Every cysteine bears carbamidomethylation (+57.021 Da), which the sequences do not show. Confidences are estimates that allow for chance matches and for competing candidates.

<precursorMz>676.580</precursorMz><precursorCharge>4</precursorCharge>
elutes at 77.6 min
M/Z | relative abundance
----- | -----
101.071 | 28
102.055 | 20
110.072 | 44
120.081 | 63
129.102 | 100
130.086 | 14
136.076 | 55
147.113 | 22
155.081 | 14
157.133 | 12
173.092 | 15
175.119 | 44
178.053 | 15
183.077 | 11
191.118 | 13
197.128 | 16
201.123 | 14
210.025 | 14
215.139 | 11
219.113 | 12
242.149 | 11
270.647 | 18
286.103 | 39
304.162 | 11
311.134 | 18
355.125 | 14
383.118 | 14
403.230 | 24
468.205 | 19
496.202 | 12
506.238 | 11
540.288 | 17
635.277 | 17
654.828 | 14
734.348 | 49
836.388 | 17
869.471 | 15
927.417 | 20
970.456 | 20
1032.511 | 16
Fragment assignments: y1 (175.119) | y2 (304.162) | y3 (403.230) | y4 (540.288) | y4^2 (270.647) | y8 (970.456) | b2-H2O (183.077) | b3-H2O (311.134) | a1 (102.055) | a2 (173.092) | imm. Q (101.071) | imm. H (110.072) | imm. Y (136.076)
Ranked matches:
#1 EAQLQSRKEYEQELSDDLHVER isolated at M+1, tentative

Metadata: Species of origin: Homo sapiens. The sample: material: peripheral blood mononuclear cells; treatment: inflammatory stimulation; extract: cytoplasmic protein fraction; method: Q Exactive, shotgun LC-MS/MS. Cleavage enzyme: trypsin. Fragmentation used: HCD.